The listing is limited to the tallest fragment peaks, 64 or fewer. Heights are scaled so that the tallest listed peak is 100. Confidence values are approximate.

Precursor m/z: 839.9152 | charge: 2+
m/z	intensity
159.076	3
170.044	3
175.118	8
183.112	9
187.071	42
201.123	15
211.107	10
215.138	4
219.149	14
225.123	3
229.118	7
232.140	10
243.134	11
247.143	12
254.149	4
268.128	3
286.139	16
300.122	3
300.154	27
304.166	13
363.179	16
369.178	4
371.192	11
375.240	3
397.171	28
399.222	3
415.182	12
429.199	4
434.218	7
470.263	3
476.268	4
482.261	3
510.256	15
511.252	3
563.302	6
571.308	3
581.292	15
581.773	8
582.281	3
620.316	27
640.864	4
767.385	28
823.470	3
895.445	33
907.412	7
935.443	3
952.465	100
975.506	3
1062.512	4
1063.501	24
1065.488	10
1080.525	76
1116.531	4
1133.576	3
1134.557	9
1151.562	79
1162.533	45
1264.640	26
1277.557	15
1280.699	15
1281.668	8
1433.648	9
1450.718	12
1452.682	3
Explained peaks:
y1	175.12
y2	232.14
y3	363.18
y4	476.27
y5	563.30
y6	620.32
y7	767.39
y9	895.45
y10	952.47
y11	1080.53
y12	1151.56
y13	1264.64
y15	1450.72
b2	229.12
b3	286.14
b4	415.18
b12	1116.53
y10-NH3	935.44
y11-H2O	1062.51
y11-NH3	1063.50
b2-H2O	211.11
b3-H2O	268.13
b4-H2O	397.17
b5-H2O	510.26
b6-H2O	581.29
a2	201.12
int. GE-CO	159.08
int. GE	187.07
int. EL-CO	215.14
int. EL-H2O	225.12
int. EL	243.13
int. GEL	300.15
int. GELA	371.19
int. VGEL	399.22
Peptide call: EVGELAQGGAFGSIMGR, probability 99%
Molecular formula: C71H115N21O24S
Mass error: +0.8 ppm
From protein: fructose-bisphosphate aldolase (fba, Q6MKP8)
Residues: 265-281
Taxon: Bdellovibrio bacteriovorus
Precursor neutral mass: 1677.816 Da
Residues whose order the peaks leave open: E1-V2, G9-A10

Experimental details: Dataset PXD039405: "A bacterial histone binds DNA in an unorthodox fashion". Sample details: organism: Bdellovibrio bacteriovorus; material: cells; extract: whole cell extract; method: Q Exactive, HCD, 120 min gradient. Cleavage enzyme: trypsin. The technique used to fragment the peptides was HCD.